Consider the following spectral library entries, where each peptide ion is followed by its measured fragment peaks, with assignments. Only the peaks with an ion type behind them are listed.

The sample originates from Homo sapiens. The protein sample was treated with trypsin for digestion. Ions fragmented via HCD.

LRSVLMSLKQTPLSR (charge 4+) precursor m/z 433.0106
101.071	13	imm Q
104.053	58	imm M
158.092	13	y1-NH3
175.119	65	y1
236.648	27	y4++
245.126	13	y2-NH3
253.166	16	b2-NH3
262.150	45	y2
357.223	25	b3
375.236	36	y3
415.250	25	y7++
428.299	34	a4
456.292	100	b4
472.288	83	y4
515.304	15	y9++
515.806	16	y9++ isotope
541.381	29	a5
569.376	86	b5
572.315	14	y10-NH3++
573.334	26	y5
683.383	14	b6-NH3
701.394	53	y6
829.485	17	y7
900.526	16	b8
P(correct): 99%